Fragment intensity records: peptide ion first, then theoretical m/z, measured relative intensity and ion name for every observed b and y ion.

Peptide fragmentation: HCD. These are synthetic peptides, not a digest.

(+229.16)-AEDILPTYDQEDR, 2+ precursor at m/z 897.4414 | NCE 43
175.119 40 y1
290.146 18 y2
301.207 14 b1
419.188 2 y3
430.250 12 b2
545.277 100 b3
547.247 29 y4
658.361 29 b4
662.274 3 y5
771.445 16 b5
825.337 2 y6
1023.438 9 y8
1136.522 3 y9
1249.606 6 y10
1364.633 2 y11

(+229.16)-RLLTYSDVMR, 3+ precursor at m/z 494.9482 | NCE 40
175.119 49 y1
193.639 12 b1++
203.118 3 y3++
250.181 4 b2++
306.159 7 y2
306.723 2 b3++
357.247 6 b4++
386.271 4 b1
405.228 41 y3
438.779 3 b5++
499.355 2 b2
520.255 14 y4
539.808 100 b7++
589.343 7 b8++
607.287 33 y5
654.863 2 b9++
713.487 1 b4
770.350 17 y6
871.398 8 y7
984.482 3 y8
1078.609 8 b7
1097.566 3 y9

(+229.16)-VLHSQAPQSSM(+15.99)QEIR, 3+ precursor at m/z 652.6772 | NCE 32
175.119 8 y1
288.203 15 y2
290.194 24 b3++
329.239 7 b1
333.710 23 b4++
397.740 97 b5++
417.246 3 y3
433.258 100 b6++
442.323 26 b2
481.785 6 b7++
497.735 3 y8++
545.304 6 y4
545.814 10 b8++
546.261 74 y9++
579.382 29 b3
581.780 9 y10++
589.330 3 b9++
666.414 21 b4
692.340 4 y5
770.393 2 b12++
779.372 10 y6
794.472 28 b5
834.914 3 b13++
865.509 48 b6
891.456 1 b14++
994.462 15 y8
1090.621 1 b8
1091.515 75 y9
1162.552 14 y10
1290.611 1 y11
1377.643 1 y12

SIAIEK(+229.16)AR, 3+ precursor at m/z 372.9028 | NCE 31
175.119 14 y1
201.123 7 b2
272.160 1 b3
302.211 5 y3++
366.732 7 y4++
423.274 14 y5++
458.793 100 y6++
515.335 2 y7++
732.457 1 y4

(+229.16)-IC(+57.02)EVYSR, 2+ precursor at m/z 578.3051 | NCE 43
175.119 100 y1
262.151 19 y2
343.254 39 b1
425.214 12 y3
503.285 31 b2
524.283 25 y4
632.328 75 b3
653.325 6 y5
731.396 29 b4
813.356 18 y6
894.459 5 b5

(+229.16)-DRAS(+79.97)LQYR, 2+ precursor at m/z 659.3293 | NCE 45
175.119 100 y1
338.182 20 y2
345.197 32 b1
466.241 8 y3
501.298 15 b2
572.335 6 b3
579.325 18 y4

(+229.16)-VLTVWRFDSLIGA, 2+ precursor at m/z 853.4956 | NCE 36
147.076 4 y2
260.160 7 y3
329.239 78 b1
442.323 36 b2
492.813 18 b6++
543.370 22 b3
623.861 100 b8++
642.439 43 b4
667.377 34 b9++
723.919 49 b10++
780.461 31 b11++
808.972 13 b12++
828.518 21 b5
878.473 7 y8
1064.552 13 y9
1163.621 9 y10
1246.715 6 b8
1264.668 15 y11
1333.747 9 b9
1377.753 33 y12
1446.831 5 b10

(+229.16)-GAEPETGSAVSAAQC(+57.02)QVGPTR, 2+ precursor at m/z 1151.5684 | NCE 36
287.192 13 b1
358.229 31 b2
430.241 16 y4
487.271 100 b3
713.367 20 b5
814.414 8 b6
871.436 5 b7
958.468 6 b8
1029.505 14 b9
1087.531 8 y10
1128.573 17 b10
1174.563 27 y11
1215.605 6 b11
1273.632 6 y12
1344.669 6 y13
1431.701 8 y14
1488.722 19 y15
1589.770 17 y16
1815.865 53 y18

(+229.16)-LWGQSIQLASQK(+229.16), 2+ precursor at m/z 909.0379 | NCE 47
343.254 100 b1
376.276 36 y1
504.334 11 y2
529.334 24 b2
586.355 23 b3
591.366 14 y3
662.403 13 y4
714.414 28 b4
775.488 7 y5
801.446 23 b5
903.546 2 y6
914.530 7 b6
1042.588 7 b7